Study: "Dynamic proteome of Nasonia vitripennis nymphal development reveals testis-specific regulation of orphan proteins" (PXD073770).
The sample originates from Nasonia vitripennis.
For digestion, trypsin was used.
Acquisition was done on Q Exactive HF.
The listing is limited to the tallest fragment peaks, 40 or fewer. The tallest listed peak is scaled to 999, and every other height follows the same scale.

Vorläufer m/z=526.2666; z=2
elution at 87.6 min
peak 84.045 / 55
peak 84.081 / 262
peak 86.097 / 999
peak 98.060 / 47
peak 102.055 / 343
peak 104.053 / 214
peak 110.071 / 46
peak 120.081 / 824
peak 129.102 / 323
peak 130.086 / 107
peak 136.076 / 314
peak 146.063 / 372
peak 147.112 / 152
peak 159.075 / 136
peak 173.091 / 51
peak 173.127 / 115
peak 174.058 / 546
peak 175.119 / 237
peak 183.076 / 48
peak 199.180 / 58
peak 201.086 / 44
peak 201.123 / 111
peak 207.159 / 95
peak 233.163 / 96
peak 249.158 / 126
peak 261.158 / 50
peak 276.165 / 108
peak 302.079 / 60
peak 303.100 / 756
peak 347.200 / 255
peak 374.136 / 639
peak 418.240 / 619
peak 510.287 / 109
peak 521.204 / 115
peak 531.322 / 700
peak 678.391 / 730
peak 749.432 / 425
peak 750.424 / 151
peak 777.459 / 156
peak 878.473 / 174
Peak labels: 175.119 [y_1 +R]; 276.165 [y_2 +T]; 347.200 [y_3 +A]; 418.240 [y_4 +A]; 531.322 [y_5 +L]; 678.391 [y_6 +F]; 749.432 [y_7 +A]; 878.473 [y_8 +E]; 174.058 [b_1 +(+42.01)-M]; 303.100 [b_2 +E]; 374.136 [b_3 +A]; 521.204 [b_4 +F]; 146.063 [a_1]; 173.091 [int AT]; 183.076 [int EA-18]; 201.086 [int EA]; 233.163 [int FL-28]; 261.158 [int FL]; 84.045 [immonium E-18]; 86.097 [immonium L/I]; 102.055 [immonium E]; 104.053 [immonium M]; 120.081 [immonium F]
Shortlist: {"(+42.01)-MEAFLAATR": 0.99}
Theoretical neutral mass: 1050.5168 Da
Precursor error: +1.7 ppm
Bonds covered: 8 of 8
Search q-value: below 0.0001
Protein: DHHA2 domain-containing protein (A0A7M7Q632)
Location: 1-9
Measured neutral mass: 1050.519 Da
Order taken from the database: none